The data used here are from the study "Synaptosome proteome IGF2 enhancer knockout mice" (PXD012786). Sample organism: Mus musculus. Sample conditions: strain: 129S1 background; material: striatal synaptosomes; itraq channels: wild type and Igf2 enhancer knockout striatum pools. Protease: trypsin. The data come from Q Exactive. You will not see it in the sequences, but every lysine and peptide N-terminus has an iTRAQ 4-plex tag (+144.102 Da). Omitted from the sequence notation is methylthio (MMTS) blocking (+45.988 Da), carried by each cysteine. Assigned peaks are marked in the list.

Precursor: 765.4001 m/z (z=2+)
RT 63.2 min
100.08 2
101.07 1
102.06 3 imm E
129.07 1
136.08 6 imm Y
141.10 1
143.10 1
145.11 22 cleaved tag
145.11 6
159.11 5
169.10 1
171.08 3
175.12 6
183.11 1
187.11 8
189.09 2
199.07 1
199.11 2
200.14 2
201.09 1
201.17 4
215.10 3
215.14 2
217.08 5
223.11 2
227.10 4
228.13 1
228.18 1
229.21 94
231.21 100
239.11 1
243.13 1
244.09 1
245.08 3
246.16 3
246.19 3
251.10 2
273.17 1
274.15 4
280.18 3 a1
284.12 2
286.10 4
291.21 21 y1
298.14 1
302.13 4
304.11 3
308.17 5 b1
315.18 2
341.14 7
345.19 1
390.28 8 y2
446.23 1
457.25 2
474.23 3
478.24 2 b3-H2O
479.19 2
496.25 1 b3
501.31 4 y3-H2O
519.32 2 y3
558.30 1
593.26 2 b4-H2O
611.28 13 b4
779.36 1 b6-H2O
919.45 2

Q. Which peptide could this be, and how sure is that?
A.
1) YSTDVSVDEVK (confidence 99%)

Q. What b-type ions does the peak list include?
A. b1, b3 and b4.

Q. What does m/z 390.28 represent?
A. The peak at m/z 390.28 belongs to y2, i.e. the last 2 residues (VK), charge 1+.

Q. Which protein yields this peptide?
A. Glutamate dehydrogenase 1, mitochondrial (Glud1, P26443), residues 152 to 162.

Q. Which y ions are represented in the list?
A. y1, y2 and y3.